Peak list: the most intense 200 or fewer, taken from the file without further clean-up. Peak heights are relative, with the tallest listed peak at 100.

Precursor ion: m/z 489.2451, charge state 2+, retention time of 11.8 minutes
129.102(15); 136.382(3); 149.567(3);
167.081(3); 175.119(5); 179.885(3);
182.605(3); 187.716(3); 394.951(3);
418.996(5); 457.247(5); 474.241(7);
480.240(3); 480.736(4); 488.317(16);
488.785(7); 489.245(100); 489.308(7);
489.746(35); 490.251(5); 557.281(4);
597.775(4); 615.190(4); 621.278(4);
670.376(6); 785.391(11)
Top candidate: KDIM[+15.9949]GNQR
Chance of being right: 90%
Other candidates: none
Formula: C38H68N14O14S; Bond coverage: 3 of 7; Observed mass: 976.476 Da; Order not shown by the fragments: K1-I3, G5-Q7
Labelled peaks: y1+ 175.119, precursor-CH4SO++ 457.247, y4+ 474.241, precursor-H2O++ 480.240, precursor-NH3++ 480.736, precursor++ 489.245, precursor++ isotope 489.746, precursor++ 2nd isotope 490.251, y5-CH4SO+ 557.281, y5+ 621.278, y7-CH4SO+ 785.391

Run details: The material is from Dictyostelium discoideum. Anti-FOS antibody bead immunoprecipitation from CHAPS lysate, elution with methylfucoside in urea, reduction, alkylation, LysC/trypsin digestion, C18 cleanup; nanoLC 75 min gradient, Q Exactive Plus, stepped HCD, top 20. Sample conditions: strain: AX3; genotype: wild type; treatment: immunoprecipitation with anti-O-Ser-fucose antibody; extract: anti-FOS immunoprecipitate. The proteins had been digested by trypsin. Run on Q Exactive Plus, fragmented with HCD.